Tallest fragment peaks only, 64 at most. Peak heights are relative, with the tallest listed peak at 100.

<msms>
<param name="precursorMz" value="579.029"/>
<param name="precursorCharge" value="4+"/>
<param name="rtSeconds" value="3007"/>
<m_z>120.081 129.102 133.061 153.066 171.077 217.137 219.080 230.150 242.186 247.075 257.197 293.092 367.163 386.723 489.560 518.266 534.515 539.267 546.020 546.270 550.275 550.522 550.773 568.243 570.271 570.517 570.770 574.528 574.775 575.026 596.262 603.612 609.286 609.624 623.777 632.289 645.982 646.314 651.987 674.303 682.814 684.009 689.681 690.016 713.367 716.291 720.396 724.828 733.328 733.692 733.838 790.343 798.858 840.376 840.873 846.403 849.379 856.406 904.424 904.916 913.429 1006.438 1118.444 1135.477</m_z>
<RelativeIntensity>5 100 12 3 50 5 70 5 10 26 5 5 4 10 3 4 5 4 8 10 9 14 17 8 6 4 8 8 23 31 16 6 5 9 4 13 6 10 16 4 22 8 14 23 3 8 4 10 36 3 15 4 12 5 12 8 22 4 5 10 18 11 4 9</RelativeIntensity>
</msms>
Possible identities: {"DMLKKTMTTKEC(cam)LHRFC(cam)N": "99%"}
Theoretical neutral mass: 2312.0898 Da; Share of listed intensity explained: 62%; Backbone bonds with an ion: 15 of 17; Source protein: RING-type E3 ubiquitin transferase (LOC113494849, A0A7E5VLG4)
Labelled peaks: Imm-F = 120.081 | y1 = 133.061 | a2 = 219.080 | internal KT = 230.150 | internal LK = 242.186 | b2 = 247.075 | internal KK = 257.197 | y2 = 293.092 | y5^2 = 367.163 | y17^4 = 550.275 | y17^4+i = 550.522 | y17^4+2i = 550.773 | y8^2 = 568.243 | precursor-H2O^4 = 574.528 | precursor-NH3^4 = 574.775 | precursor-NH3^4+i = 575.026 | y4 = 596.262 | y14^3 = 609.286 | y14^3+i = 609.624 | y9-NH3^2 = 623.777 | y9^2 = 632.289 | y15^3 = 651.987 | y10-NH3^2 = 674.303 | y10^2 = 682.814 | y16^3 = 689.681 | y16^3+i = 690.016 | y5-NH3 = 716.291 | y11-NH3^2 = 724.828 | y12-NH3^2 = 790.343 | y12^2 = 798.858 | y13-H2O^2 = 840.376 | y13-NH3^2 = 840.873 | y6 = 846.403 | y13^2 = 849.379 | y14-H2O^2 = 904.424 | y14-NH3^2 = 904.916 | y14^2 = 913.429 | y7 = 1006.438 | y8-NH3 = 1118.444 | y8 = 1135.477

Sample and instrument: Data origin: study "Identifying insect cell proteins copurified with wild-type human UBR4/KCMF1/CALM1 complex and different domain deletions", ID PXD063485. Material from Trichoplusia ni was analysed. Conditions of this sample: strain: High Five cells; material: purified recombinant human UBR4/KCMF1/CALM1 complex with copurified insect proteins; extract: HisTrap affinity and size-exclusion purification. Proteins were digested with Asp-N. Spectra were acquired by HCD fragmentation; the instrument was Orbitrap Exploris 480.